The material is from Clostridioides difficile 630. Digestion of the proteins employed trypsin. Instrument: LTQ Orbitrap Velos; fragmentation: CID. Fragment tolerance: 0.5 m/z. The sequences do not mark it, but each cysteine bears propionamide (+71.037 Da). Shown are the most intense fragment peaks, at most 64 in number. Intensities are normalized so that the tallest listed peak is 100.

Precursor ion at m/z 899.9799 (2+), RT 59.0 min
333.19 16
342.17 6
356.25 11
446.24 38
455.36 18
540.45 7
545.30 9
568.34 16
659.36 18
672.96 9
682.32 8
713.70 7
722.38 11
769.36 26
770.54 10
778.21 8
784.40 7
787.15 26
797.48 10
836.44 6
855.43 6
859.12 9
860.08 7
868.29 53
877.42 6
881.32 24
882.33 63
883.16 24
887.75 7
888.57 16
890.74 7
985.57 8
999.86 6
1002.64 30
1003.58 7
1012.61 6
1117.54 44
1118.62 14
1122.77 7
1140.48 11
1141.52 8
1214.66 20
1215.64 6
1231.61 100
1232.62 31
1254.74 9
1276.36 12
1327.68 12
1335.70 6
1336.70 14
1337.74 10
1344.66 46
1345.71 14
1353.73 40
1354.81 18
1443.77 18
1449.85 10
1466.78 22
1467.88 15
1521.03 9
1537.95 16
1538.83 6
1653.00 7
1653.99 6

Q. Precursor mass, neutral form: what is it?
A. Result 1797.945 Da; calc: (m/z − 1.00728) × 2.

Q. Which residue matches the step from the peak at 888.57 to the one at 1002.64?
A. Observed 114.07, residue mass 114.04, matched to asparagine (N).

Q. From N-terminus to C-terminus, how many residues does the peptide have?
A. A total of 16 residues.

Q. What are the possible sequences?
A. LIEVLNDNTQNVLADK
Reliability: 99%

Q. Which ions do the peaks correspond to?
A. y3 at 333.19 | b3 at 356.25 | y4 at 446.24 | b4 at 455.36 | a5 at 540.45 | y5 at 545.30 | b5 at 568.34 | y6 at 659.36 | y12^2 at 672.96 | b6 at 682.32 | y13^2 at 722.38 | a7 or y7-18 at 769.36 | y14^2 at 787.15 | b7 at 797.48 | y8 at 888.57 | y9-17 at 985.57 | y9 at 1002.64 | y9 M+1 at 1003.58 | b9 at 1012.61 | y10 at 1117.54 | y10 M+1 at 1118.62 | b10 at 1140.48 | b10 M+1 at 1141.52 | y11-17 at 1214.66 | y11-17 M+1 at 1215.64 | y11 at 1231.61 | y11 M+1 at 1232.62 | b11 at 1254.74 | y12-17 at 1327.68 | b12-18 at 1335.70 | b12-17 at 1336.70 | b12-17 M+1 at 1337.74 | y12 at 1344.66 | y12 M+1 at 1345.71 | b12 at 1353.73 | b12 M+1 at 1354.81 | y13 at 1443.77 | b13-17 at 1449.85 | b13 at 1466.78 | b13 M+1 at 1467.88 | b14 at 1537.95 | b14 M+1 at 1538.83 | b15 at 1653.00 | b15 M+1 at 1653.99

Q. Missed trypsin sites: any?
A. No missed sites.

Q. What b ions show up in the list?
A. b3, b4, b5, b6, b7, b9, b10, b11, b12, b13, b14 and b15.

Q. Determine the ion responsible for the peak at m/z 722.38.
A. The peak at m/z 722.38 is assigned to y13^2, which represents the last 13 residues (VLNDNTQNVLADK), charge 2+.